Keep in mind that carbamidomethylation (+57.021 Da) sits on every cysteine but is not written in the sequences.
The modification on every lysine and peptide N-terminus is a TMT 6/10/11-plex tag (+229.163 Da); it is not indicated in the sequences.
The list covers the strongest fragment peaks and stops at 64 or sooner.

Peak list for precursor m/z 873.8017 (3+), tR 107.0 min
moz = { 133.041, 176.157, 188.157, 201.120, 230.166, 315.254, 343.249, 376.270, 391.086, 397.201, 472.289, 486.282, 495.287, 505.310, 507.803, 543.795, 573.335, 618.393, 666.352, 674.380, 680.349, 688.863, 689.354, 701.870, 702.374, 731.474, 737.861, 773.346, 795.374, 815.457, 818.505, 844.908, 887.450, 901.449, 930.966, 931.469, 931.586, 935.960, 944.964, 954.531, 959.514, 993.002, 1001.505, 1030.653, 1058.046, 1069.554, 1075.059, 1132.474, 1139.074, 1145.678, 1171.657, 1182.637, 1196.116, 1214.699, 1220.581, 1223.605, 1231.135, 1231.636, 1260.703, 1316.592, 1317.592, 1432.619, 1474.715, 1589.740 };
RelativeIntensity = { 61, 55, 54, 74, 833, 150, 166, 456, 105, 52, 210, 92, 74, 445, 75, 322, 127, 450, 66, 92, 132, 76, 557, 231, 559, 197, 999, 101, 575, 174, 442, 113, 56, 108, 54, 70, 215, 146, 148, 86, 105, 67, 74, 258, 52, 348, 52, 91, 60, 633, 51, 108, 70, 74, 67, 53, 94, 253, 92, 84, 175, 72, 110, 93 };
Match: IETELRDICN(deam)DVLSLLEK, probability 0.99
Mods: deamidation on N10 | Chemical formula: C108[13C]8H197N25[15N]2O38S | Monoisotopic mass: 2618.4243 Da | Precursor mass error: -15.6 ppm | Explained intensity: 79% | Bonds covered: 16 of 17 | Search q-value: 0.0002 | Species: Mus musculus | Observed mass: 2618.383 Da | Residues whose order the peaks leave open: I8-C9
Peak annotations:
737.861  b10(2+)
230.166  whole tag
1145.678  y8
795.374  b11(2+)
702.374  b4
376.270  y1
618.393  y3
505.310  y2
818.505  y5
1069.554  b7-17
543.795  b7(2+)
1030.653  y7
701.870  y10-18(2+)
931.586  y6
472.289  b2
731.474  y4
815.457  b5
343.249  b1
315.254  a1
944.964  b14(2+)
935.960  b14-18(2+)
680.349  b9(2+)
573.335  b3
844.908  b12(2+)
1474.715  b10
1182.637  b8-17
901.449  b13(2+)
959.514  y14(2+)
391.086  internal CN(deam)D
1589.740  b11
1260.703  y9
674.380  a4
486.282  b6(2+)
954.531  b6-17
201.120  internal LS
1001.505  b15(2+)
133.041  C(cam) immonium
1139.074  y17(2+)
1058.046  b16(2+)

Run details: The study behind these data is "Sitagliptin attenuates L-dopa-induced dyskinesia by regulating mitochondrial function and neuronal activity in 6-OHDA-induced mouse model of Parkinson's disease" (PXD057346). The origin of the sample is Mus musculus. Sample details: run type: fraction series; material: striatum; mixed conditions: vehicle + L-dopa and sitagliptin + L-dopa; fraction: fraction 09. The proteins underwent trypsin digestion. Acquisition details: instrument Orbitrap Exploris 240, fragmentation HCD.